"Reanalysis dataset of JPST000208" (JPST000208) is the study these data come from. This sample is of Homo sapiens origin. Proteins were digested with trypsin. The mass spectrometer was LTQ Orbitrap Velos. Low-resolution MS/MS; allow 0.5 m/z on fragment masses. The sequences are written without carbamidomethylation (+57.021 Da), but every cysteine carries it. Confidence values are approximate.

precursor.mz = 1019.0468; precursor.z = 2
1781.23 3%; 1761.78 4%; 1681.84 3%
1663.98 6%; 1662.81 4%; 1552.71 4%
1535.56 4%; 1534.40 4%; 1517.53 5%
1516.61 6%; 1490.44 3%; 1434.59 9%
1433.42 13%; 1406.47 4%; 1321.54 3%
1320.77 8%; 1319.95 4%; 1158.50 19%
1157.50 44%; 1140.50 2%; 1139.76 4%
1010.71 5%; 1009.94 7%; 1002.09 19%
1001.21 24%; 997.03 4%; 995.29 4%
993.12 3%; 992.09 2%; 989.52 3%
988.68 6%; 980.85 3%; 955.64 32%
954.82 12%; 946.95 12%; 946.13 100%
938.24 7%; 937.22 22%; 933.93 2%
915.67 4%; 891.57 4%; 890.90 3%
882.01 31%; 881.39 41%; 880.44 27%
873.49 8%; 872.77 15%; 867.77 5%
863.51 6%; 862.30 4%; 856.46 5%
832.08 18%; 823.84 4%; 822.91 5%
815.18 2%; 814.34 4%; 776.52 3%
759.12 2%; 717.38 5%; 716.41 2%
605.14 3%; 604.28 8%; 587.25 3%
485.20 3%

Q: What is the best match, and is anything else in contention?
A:
#1 KKVENTRWDYLTQVEK - 99%

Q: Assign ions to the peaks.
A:
b15++ or y15-H2O++	946.13
b9	1157.50
b14++	881.39
y7	880.44
b9 isotope	1158.50
b13++	832.08
b11	1433.42
y15++	954.82
b11 isotope	1434.59
y5	604.28
prec-H2O++	1009.94
b12-H2O	1516.61
y7-NH3	863.51
y6	717.38
b7	856.46
b12-H2O isotope	1517.53
b14	1761.78
y12	1552.71
b13	1662.81
y14++	890.90
y5-NH3	587.25
y13	1681.84
y5 isotope	605.14
b9-NH3	1140.50

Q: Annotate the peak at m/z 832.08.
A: Assignment for m/z 832.08: b13++, i.e. the first 13 residues (KKVENTRWDYLTQ), charge 2+.

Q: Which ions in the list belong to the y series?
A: y5, y6, y7, y12, y13, y14 and y15.